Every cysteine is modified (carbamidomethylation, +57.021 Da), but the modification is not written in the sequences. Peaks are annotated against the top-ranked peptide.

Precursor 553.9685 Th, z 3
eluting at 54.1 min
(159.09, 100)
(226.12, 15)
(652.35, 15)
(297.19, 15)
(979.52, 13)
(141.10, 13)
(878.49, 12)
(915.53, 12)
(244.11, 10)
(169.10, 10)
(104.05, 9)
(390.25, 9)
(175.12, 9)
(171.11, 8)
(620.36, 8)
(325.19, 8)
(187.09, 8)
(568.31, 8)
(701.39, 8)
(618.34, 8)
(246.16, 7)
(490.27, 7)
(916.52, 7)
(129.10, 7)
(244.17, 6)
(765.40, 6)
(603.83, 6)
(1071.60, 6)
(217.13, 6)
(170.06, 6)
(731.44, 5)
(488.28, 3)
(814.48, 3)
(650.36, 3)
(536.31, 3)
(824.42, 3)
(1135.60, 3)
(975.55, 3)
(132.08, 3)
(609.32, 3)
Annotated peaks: 175.12 y1 +R, 390.25 y3 +SK, 650.36 y5 +M[Oxidation]I, 765.40 y6 +D, 878.49 y7 +L, 979.52 y8 +T, 490.27 y8^2+, 1135.60 y10 +GV, 568.31 y10^2+, 603.83 y11^2+ +A, 652.35 y12^2+ +P, 171.11 b2 +LG, 701.39 y6-CH4SO, 814.48 y7-CH4SO, 915.53 y8-CH4SO, 620.36 y12-CH4SO^2+, 141.10 internal-PA-CO, 169.10 internal-PA, 226.12 internal-PAG, 244.11 internal-GW, 325.19 internal-PAGV, 104.05 imm M, 159.09 imm W
Suggested sequence: LGWPAGVTLDM[Oxidation]ISKR - 99%
Modified residues: oxidation on M11
Theoretical neutral mass: 1658.8814 Da
Error: +1.4 ppm
Explained intensity: 75%
Cleavages seen: 10 of 14
Source protein: Low-density lipoprotein receptor-related protein 2 (LRP2, P98164)
Protein positions: 556-570
Observed mass: 1658.884 Da
Order not shown by the fragments: L1-G2, G6-V7, M11-I12, S13-K14

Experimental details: The biological source of the sample is Homo sapiens. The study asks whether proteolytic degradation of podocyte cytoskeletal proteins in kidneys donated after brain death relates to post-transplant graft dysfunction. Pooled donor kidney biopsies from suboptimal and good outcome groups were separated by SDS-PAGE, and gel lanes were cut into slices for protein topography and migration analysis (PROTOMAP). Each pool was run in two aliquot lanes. Sample details: run type: fraction series; material: kidney cortex biopsy, pooled; fraction: gel slice 01. Proteins were cut into peptides with trypsin. These spectra were measured on Q Exactive HF.